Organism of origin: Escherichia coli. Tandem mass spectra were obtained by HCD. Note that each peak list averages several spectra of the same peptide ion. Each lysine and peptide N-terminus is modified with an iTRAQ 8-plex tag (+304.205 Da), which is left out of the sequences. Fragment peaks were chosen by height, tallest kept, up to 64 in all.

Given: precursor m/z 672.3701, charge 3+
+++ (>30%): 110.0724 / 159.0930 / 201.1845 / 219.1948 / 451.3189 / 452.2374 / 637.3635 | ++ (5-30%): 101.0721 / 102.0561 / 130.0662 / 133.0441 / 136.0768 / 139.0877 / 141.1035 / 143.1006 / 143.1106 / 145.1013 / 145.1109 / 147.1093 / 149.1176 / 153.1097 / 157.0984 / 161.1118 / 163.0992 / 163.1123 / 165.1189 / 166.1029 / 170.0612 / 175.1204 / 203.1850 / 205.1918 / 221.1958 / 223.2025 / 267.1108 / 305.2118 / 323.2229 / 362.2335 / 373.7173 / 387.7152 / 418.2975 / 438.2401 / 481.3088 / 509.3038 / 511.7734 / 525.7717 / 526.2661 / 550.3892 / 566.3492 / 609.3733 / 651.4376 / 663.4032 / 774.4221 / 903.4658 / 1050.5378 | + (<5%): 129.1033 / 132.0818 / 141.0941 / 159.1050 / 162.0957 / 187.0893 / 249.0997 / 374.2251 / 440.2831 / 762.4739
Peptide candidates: {"GFQHEFWQTVK": "firm, 99%"}
Modifications: only the fixed ones
Chemical formula: C81[13C]14H139N23[15N]2O23
Intensity explained: 52%
Bond coverage: 9 of 10
Assignments: 101.0721 -> immonium Q; 102.0561 -> immonium E; 110.0724 -> immonium H; 159.0930 -> immonium W; 249.0997 -> int(HE-H2O); 267.1108 -> int(HE); 305.2118 -> cleaved tag; 362.2335 -> b1; 387.7152 -> b4^2+; 451.3189 -> y1; 452.2374 -> b5^2+; 481.3088 -> a2; 509.3038 -> b2; 525.7717 -> b6^2+; 526.2661 -> b6^2+ 13C; 550.3892 -> y2; 609.3733 -> a3; 637.3635 -> b3; 651.4376 -> y3; 762.4739 -> y4-NH3; 774.4221 -> b4; 903.4658 -> b5; 1050.5378 -> b6